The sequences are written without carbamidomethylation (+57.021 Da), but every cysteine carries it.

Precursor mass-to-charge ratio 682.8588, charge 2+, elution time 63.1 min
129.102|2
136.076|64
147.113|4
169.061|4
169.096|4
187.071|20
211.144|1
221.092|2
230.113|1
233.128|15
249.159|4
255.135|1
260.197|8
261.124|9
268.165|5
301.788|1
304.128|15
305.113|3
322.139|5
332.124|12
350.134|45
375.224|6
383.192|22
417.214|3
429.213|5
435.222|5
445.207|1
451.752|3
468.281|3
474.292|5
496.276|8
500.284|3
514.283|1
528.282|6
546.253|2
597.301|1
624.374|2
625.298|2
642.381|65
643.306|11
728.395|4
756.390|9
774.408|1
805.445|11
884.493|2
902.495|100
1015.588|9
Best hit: EGYLPYPAVDIK
Assignment confidence: 0.99
Other candidates: none in contention
Mods: none | Error: +0.5 ppm | Backbone bonds with an ion: 9 of 11 | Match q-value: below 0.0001 | Organism: Sordaria macrospora | Observed mass: 1363.703 Da
Fragment assignments: 129.102 is y1-H2O, 136.076 is imm(Y), 147.113 is y1, 169.061 is b2-H2O, 169.096 is PA internal, 187.071 is b2, 211.144 is LP internal, 221.092 is GY internal, 233.128 is PY-CO internal, 260.197 is y2, 261.124 is PY internal, 268.165 is PAV internal, 322.139 is a3, 332.124 is b3-H2O, 350.134 is b3, 375.224 is y3, 383.192 is PAVD internal, 429.213 is PYPA internal, 445.207 is b4-H2O, 451.752 is y8(2+), 474.292 is y4, 496.276 is PAVDI internal, 528.282 is PYPAV internal, 624.374 is y6-H2O, 642.381 is y6, 643.306 is PYPAVD internal, 805.445 is y7, 884.493 is y8-H2O, 902.495 is y8, 1015.588 is y9

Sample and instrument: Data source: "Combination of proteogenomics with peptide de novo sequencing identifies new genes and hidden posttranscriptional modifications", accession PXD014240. This sample is of Sordaria macrospora origin. Sample conditions: strain: R19027 (wild type); genotype: wild type; genome: PRJNA391581; material: mycelium; time: 7 days; medium: BMM liquid medium; method: trypsin digestion, pH 8. Cleavage enzyme: trypsin.